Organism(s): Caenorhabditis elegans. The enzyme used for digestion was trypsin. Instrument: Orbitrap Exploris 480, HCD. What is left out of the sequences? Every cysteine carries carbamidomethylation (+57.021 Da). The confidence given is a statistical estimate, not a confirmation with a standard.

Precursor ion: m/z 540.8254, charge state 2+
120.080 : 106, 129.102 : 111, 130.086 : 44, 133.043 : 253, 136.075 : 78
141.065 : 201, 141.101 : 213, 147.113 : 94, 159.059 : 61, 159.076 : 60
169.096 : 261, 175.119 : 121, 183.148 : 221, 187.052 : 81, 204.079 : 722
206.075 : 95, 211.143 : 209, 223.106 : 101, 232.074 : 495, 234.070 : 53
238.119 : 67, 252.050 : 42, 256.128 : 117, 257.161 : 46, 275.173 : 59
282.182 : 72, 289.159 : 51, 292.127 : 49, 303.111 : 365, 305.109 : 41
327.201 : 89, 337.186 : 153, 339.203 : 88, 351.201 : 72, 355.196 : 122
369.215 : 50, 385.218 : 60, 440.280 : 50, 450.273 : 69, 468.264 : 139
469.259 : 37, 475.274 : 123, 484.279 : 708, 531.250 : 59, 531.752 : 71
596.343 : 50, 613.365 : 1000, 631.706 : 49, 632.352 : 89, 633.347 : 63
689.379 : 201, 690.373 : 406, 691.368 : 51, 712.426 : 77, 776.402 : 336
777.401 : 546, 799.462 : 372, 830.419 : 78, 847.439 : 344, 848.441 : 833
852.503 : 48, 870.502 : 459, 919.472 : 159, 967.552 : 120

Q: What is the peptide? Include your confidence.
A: LPASVPLQQK
Estimated probability: 0.99

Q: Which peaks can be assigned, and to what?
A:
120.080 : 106 [?], 129.102 : 111 [y1-H2O], 130.086 : 44 [y1-NH3], 133.043 : 253 [?], 136.075 : 78 [?]
141.065 : 201 [?], 141.101 : 213 [?], 147.113 : 94 [y1], 159.059 : 61 [?], 159.076 : 60 [?]
169.096 : 261 [?], 175.119 : 121 [?], 183.148 : 221 [a2], 187.052 : 81 [?], 204.079 : 722 [?]
206.075 : 95 [?], 211.143 : 209 [b2], 223.106 : 101 [?], 232.074 : 495 [?], 234.070 : 53 [?]
238.119 : 67 [int. PAS-H2O], 252.050 : 42 [?], 256.128 : 117 [int. PAS], 257.161 : 46 [y2-H2O], 275.173 : 59 [y2]
282.182 : 72 [b3], 289.159 : 51 [?], 292.127 : 49 [?], 303.111 : 365 [?], 305.109 : 41 [?]
327.201 : 89 [?], 337.186 : 153 [?], 339.203 : 88 [int. PLQ], 351.201 : 72 [b4-H2O], 355.196 : 122 [int. PASV]
369.215 : 50 [b4], 385.218 : 60 [y3-H2O], 440.280 : 50 [?], 450.273 : 69 [b5-H2O], 468.264 : 139 [?]
469.259 : 37 [?], 475.274 : 123 [y9-H2O(2+)], 484.279 : 708 [y9(2+)], 531.250 : 59 [?], 531.752 : 71 [?]
596.343 : 50 [y5-NH3], 613.365 : 1000 [y5], 631.706 : 49 [?], 632.352 : 89 [?], 633.347 : 63 [?]
689.379 : 201 [?], 690.373 : 406 [?], 691.368 : 51 [?], 712.426 : 77 [y6], 776.402 : 336 [?]
777.401 : 546 [?], 799.462 : 372 [y7], 830.419 : 78 [?], 847.439 : 344 [?], 848.441 : 833 [?]
852.503 : 48 [y8-H2O], 870.502 : 459 [y8], 919.472 : 159 [?], 967.552 : 120 [y9]

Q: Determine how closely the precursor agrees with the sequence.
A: m/z calculated: 540.8242. Resulting error: +2.2 ppm.

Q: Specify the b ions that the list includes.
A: b2, b3 and b4.

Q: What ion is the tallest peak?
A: Identity of m/z 613.365: y5 - the last 5 residues (PLQQK), charge 1+.

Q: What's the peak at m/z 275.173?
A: The peak at m/z 275.173 is y2: the last 2 residues (QK), charge 1+.